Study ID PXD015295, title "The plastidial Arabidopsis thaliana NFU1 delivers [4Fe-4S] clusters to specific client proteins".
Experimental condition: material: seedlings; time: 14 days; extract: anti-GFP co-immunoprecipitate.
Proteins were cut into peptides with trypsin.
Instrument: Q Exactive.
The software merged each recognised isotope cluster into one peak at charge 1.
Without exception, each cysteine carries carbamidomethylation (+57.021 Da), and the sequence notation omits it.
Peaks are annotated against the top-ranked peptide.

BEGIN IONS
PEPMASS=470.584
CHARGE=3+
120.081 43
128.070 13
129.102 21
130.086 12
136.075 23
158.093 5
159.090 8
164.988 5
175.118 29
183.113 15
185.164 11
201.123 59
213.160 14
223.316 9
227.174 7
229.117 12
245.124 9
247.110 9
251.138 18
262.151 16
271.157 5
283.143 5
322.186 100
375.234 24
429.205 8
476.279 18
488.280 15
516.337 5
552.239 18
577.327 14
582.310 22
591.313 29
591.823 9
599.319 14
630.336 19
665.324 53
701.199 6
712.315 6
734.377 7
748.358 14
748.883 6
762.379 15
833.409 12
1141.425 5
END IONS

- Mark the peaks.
  175.118: y1, 262.151: y2, 375.234: y3, 476.279: y4, 577.327: y5, 591.313: y10^2, 229.117: b2, 599.319: b5, 762.379: b6, 833.409: b7, 158.093: y1-NH3, 245.124: y2-NH3, 582.310: y10-H2O^2, 201.123: a2, 734.377: a6, 136.075: immonium Y

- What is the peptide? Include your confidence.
  DIVRDYATTLSR
Assignment confidence: 99%

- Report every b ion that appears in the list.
  b2, b5, b6 and b7.